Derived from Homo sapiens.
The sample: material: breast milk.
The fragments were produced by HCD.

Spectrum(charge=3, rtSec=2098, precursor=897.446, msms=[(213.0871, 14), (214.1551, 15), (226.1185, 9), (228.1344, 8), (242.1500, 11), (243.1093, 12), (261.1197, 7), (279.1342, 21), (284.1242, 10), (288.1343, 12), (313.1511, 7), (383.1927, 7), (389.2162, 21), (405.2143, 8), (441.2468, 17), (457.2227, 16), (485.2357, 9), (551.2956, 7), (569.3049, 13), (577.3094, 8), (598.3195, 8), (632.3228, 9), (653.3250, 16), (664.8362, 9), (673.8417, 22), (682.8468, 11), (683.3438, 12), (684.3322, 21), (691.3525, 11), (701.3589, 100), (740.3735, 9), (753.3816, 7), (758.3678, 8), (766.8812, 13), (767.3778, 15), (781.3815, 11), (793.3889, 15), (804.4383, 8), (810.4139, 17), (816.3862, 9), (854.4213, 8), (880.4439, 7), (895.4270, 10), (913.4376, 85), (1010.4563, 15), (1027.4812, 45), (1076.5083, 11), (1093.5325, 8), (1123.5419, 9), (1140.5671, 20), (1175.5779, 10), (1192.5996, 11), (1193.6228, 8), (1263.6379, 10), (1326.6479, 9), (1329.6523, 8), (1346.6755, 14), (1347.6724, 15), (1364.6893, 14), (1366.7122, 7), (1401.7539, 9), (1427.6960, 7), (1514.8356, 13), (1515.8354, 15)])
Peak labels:
y2: 261.1197
y3: 389.2162
y6: 701.3589
y7: 816.3862
y8: 913.4376
y8 2+: 457.2227
y9: 1027.4812
y10: 1140.5671
y11: 1326.6479
y12: 1427.6960
b2: 242.1500
b3: 405.2143
b6: 810.4139
b9: 1093.5325
b10: 1192.5996
b11: 1263.6379
b11 2+: 632.3228
b12: 1364.6893
b12 2+: 682.8468
y2-H2O: 243.1093
y6-H2O: 683.3438
y6-NH3: 684.3322
y8-H2O: 895.4270
y9-NH3: 1010.4563
y10-NH3: 1123.5419
b6-NH3: 793.3889
b9-NH3: 1076.5083
b10-NH3: 1175.5779
b12-H2O: 1346.6755
b12-H2O 2+: 673.8417
b13-H2O 2+: 766.8812
b13-NH3 2+: 767.3778
b15-H2O 2+: 880.4439
a2: 214.1551
internal-PD: 213.0871
internal-LN: 228.1344
internal-PDA: 284.1242
internal-TW: 288.1343
internal-PSQ: 313.1511
internal-PDAV: 383.1927
internal-PSQK: 441.2468
internal-PSQKQ: 569.3049
internal-PDPSQK: 653.3250
b12-H2O isotope: 1347.6724
Best match: QLYNKYPDAVATWLNPDPSQKQN
Confidence: 99%
Calculated mass: 2689.3136 Da; Explained intensity: 79%; Bonds covered: 14 of 22; From protein: Osteopontin (SPP1, P10451); Residues: 31-53; Measured neutral mass: 2689.316 Da; Residues whose order the peaks leave open: Q1-L2, N4-Y6, P7-A9, P18-Q20, Q22-N23